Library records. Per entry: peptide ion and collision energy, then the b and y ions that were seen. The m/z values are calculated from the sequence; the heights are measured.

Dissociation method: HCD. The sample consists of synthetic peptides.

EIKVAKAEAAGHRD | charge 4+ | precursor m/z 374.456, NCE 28
484.226:100(y4) 413.694:87(y8 2+) 313.654:60(y6 2+)
555.263:51(y5) 626.300:49(y6) 214.106:43(y3 2+)
418.230:40(y12 3+) 375.532:35(y11 3+) 427.205:34(y3)
378.175:33(y7 2+) 477.741:31(y9 2+) 242.617:31(y4 2+)
513.260:31(y10 2+) 278.135:28(y5 2+) 290.146:24(y2)
342.509:24(y10 3+) 562.794:22(y11 2+) 318.830:15(y9 3+)
826.380:11(y8) 276.132:11(y8 3+) 755.343:9(y7)
371.229:5(b3) 455.925:5(y13 3+) 541.334:3(b5)
470.297:3(b4) 626.841:3(y12 2+) 454.593:3(b13 3+)
134.045:2(y1) 506.295:1(b10 2+)

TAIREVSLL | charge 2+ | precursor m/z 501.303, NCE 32
757.420:100(b7) 870.504:53(b8) 132.102:43(y1)
829.514:23(y7) 670.388:22(b6) 245.186:15(y2)
173.092:13(b2) 571.320:12(b5) 716.430:9(y6)
442.277:5(b4) 379.214:4(b7 2+) 900.551:3(y8)
335.698:2(b6 2+) 286.164:2(b5 2+) 332.218:1(y3)
435.756:1(b8 2+)

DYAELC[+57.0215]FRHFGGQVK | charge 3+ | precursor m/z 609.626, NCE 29
774.891:100(y13 2+) 739.372:42(y12 2+) 674.851:34(y11 2+)
279.098:31(b2) 618.309:20(y10 2+) 350.135:8(b3)
147.113:7(y1) 488.283:7(y5) 635.351:6(y6)
246.181:5(y2) 538.293:5(y9 2+) 791.349:4(b13 2+)
772.410:3(y7) 479.177:3(b4) 464.759:2(y8 2+)
431.261:1(y4) 1075.580:1(y9) 1055.462:1(b8)
928.511:1(y8) 856.422:1(y14 2+) 1235.610:1(y10)
670.298:1(b10 2+) 386.709:1(y7 2+) 528.234:1(b8 2+)
374.240:1(y3)

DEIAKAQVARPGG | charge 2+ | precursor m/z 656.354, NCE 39
245.077:100(b2) 755.416:95(y8) 954.548:38(y10)
684.379:36(y7) 883.511:35(y9) 358.161:29(b3)
556.320:20(y6) 230.114:19(y3) 442.259:18(y9 2+)
457.252:18(y5) 477.778:9(y10 2+) 386.215:7(y4)
429.198:6(b4) 628.330:6(b6) 1067.632:5(y11)
534.320:3(y11 2+) 541.801:2(b10 2+) 598.841:1(y12 2+)
590.328:1(b11 2+) 1082.595:1(b10) 855.457:1(b8)
133.061:1(y2)

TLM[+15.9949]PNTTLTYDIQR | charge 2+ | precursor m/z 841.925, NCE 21
1321.675:100(y11) 734.859:69(y12 2+) 362.174:34(b3)
661.341:24(y11 2+) 1009.531:11(y8) 795.400:9(y6)
215.139:8(b2) 531.289:7(y4) 694.352:7(y5)
908.484:5(y7) 674.318:5(b6) 888.450:4(b8)
303.178:4(y2) 175.119:4(y1) 775.365:4(b7)
1110.579:3(y9) 1468.710:3(y12) 1224.622:3(y10)

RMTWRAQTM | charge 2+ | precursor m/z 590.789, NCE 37
893.430:100(y7) 1024.470:93(y8) 150.058:74(y1)
251.106:73(y2) 366.192:56(b5 2+) 575.276:51(b4)
389.197:40(b3) 792.382:29(y6) 802.414:29(b6)
465.740:28(b7 2+) 516.264:28(b8 2+) 606.303:21(y5)
288.142:15(b4 2+) 288.149:15(b2) 401.711:9(b6 2+)

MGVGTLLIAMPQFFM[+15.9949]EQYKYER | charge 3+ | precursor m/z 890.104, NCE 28
841.388:100(y12 2+) 942.426:65(y14 2+) 998.968:59(y15 2+)
1055.510:51(y16 2+) 906.908:44(y13 2+) 1112.052:20(y17 2+)
189.069:20(b2) 1191.087:16(y19 2+) 1681.768:14(y12)
672.375:13(b7) 288.138:11(b3) 559.291:10(b6)
1162.576:9(y18 2+) 1309.588:8(y9) 467.225:7(y3)
446.207:6(b5) 175.119:6(y1) 345.159:6(b4)
856.496:5(b9) 1456.657:5(y10) 785.459:5(b8)
758.383:5(y5) 728.832:3(y10 2+) 886.442:3(y6)
304.162:3(y2) 987.537:3(b10) 1015.484:3(y7)
792.861:2(y11 2+) 595.320:2(y4)

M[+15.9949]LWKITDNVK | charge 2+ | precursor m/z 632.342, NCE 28
1003.557:100(y8) 689.383:92(y6) 817.478:85(y7)
447.206:51(b3) 576.299:49(y5) 502.282:44(y8 2+)
147.113:44(y1) 360.224:39(y3) 261.127:38(b2)
904.460:33(b7) 1018.503:28(b8) 1117.571:23(b9)
688.385:18(b5) 509.755:17(b8 2+) 475.251:13(y4)
246.181:12(y2) 558.824:12(y9 2+) 575.301:8(b4)
789.433:8(b6) 1116.641:6(y9) 409.243:3(y7 2+)
559.289:3(b9 2+) 452.733:2(b7 2+)